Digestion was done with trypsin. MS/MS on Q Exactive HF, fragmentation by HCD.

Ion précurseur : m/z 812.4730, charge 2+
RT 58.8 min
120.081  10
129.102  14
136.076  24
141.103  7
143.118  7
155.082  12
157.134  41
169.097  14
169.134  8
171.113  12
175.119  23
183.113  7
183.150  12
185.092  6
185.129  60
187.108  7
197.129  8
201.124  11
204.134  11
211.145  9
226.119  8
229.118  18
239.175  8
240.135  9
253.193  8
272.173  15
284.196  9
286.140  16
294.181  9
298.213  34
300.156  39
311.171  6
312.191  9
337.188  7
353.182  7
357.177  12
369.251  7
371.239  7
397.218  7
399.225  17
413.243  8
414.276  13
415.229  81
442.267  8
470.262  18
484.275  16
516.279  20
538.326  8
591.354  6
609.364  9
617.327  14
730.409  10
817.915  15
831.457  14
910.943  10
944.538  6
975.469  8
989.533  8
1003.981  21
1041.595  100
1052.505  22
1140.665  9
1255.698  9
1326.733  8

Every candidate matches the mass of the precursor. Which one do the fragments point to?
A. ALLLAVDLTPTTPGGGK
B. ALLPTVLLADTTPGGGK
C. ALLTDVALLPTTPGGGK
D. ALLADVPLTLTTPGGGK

The answer is D, ALLADVPLTLTTPGGGK.

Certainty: 0.99
Identified fragments: [(129.102, "y1-H2O"), (155.082, "PG internal"), (157.134, "a2"), (169.134, "VP-CO internal"), (183.150, "PL-CO internal"), (185.129, "b2"), (187.108, "y2-NH3"), (197.129, "VP internal"), (204.134, "y2"), (211.145, "PL internal"), (286.140, "ADV internal"), (294.181, "PLT-H2O internal"), (298.213, "b3"), (300.156, "LAD internal"), (312.191, "PLT internal"), (357.177, "TTPG internal"), (369.251, "b4"), (399.225, "LADV internal"), (413.243, "LLAD internal"), (415.229, "y5"), (484.275, "b5"), (516.279, "y6"), (617.327, "y7"), (730.409, "y8"), (831.457, "y9"), (944.538, "y10"), (1041.595, "y11"), (1140.665, "y12"), (1255.698, "y13"), (1326.733, "y14")]